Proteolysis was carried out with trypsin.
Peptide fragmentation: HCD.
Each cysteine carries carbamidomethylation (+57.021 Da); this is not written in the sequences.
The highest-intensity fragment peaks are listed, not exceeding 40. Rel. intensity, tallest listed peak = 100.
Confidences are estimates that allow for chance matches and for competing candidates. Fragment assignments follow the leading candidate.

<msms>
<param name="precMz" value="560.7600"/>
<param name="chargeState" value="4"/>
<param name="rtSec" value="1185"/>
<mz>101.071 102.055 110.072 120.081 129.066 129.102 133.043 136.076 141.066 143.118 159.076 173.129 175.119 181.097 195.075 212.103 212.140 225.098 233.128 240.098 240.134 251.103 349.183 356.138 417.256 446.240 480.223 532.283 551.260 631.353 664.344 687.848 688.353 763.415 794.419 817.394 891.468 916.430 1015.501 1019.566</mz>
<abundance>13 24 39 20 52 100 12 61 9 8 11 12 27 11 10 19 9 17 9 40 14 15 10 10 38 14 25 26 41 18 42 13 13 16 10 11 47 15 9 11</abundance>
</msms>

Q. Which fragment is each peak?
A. 175.119 [y1+ +R], 417.256 [y4+ +GKG], 532.283 [y5+ +D], 631.353 [y6+ +V], 794.419 [y7+ +Y], 891.468 [y8+ +P], 446.240 [y8++], 1019.566 [y9+ +K], 687.848 [y12++ +SHM], 817.394 [y14++ +CV], 240.098 [b2-H2O+], 102.055 [a1+], 225.098 [int(SH)], 356.138 [int(SHM)], 101.071 [imm Q], 110.072 [imm H], 133.043 [imm C(cam)], 136.076 [imm Y], 688.353 [y12++ isotope]

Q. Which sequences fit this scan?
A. EQADYCVSHMKPYVDGKGR (confidence 99%)